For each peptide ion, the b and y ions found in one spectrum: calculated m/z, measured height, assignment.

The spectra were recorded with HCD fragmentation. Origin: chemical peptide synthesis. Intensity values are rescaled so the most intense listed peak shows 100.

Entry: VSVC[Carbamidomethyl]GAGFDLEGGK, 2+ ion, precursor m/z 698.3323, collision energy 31
  147.11 | 15 (y1)
  187.11 | 27 (b2)
  261.16 | 21 (y3)
  390.20 | 15 (y4)
  503.28 | 12 (y5)
  555.75 | 27 (y11++)
  618.31 | 15 (y6)
  765.38 | 11 (y7)
  822.40 | 47 (y8)
  893.44 | 20 (y9)
  950.46 | 100 (y10)
  1110.49 | 68 (y11)
  1296.59 | 11 (y13)

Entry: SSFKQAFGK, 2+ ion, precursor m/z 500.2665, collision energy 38
  147.11 | 47 (y1)
  175.07 | 26 (b2)
  204.13 | 100 (y2)
  275.65 | 1 (y5++)
  289.65 | 1 (b5++)
  322.14 | 3 (b3)
  339.70 | 13 (y6++)
  351.20 | 58 (y3)
  413.23 | 14 (y7++)
  422.24 | 53 (y4)
  450.23 | 5 (b4)
  456.75 | 12 (y8++)
  550.30 | 43 (y5)
  578.29 | 13 (b5)
  649.33 | 12 (b6)
  678.39 | 43 (y6)
  796.40 | 1 (b7)
  825.46 | 13 (y7)
  853.42 | 1 (b8)
  912.49 | 2 (y8)

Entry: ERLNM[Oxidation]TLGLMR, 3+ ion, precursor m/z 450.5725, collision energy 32
  175.12 | 23 (y1)
  257.14 | 1 (b4++)
  286.15 | 3 (b2)
  306.16 | 8 (y2)
  330.66 | 6 (b5++)
  381.18 | 1 (b6++)
  399.24 | 2 (b3)
  419.24 | 8 (y3)
  476.26 | 100 (y4)
  513.28 | 21 (b4)
  522.78 | 1 (b9++)
  589.35 | 22 (y5)
  660.31 | 7 (b5)
  690.40 | 7 (y6)
  761.36 | 11 (b6)
  931.47 | 1 (b8)

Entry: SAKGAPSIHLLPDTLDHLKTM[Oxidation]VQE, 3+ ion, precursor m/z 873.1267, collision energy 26
  159.08 | 8 (b2)
  276.12 | 26 (y2)
  344.19 | 15 (b4)
  415.23 | 80 (b5)
  425.23 | 47 (b9++)
  481.77 | 89 (b10++)
  501.26 | 11 (y8++)
  538.32 | 75 (b11++)
  665.84 | 10 (y11++)
  712.40 | 9 (b8)
  771.88 | 22 (y13++)
  808.94 | 12 (b16++)
  828.42 | 15 (y14++)
  849.46 | 11 (b9)
  864.45 | 29 (y7)
  877.47 | 13 (b17++)
  953.49 | 15 (y16++)
  962.54 | 14 (b10)
  998.05 | 17 (b19++)
  1001.51 | 13 (y8)
  1075.63 | 29 (b11)
  1102.07 | 100 (y19++)
  1116.54 | 9 (y9)
  1122.10 | 10 (b21++)
  1137.59 | 8 (y20++)
  1166.10 | 40 (y21++)
  1171.63 | 18 (b22++)
  1287.71 | 9 (b13)
  1542.75 | 33 (y13)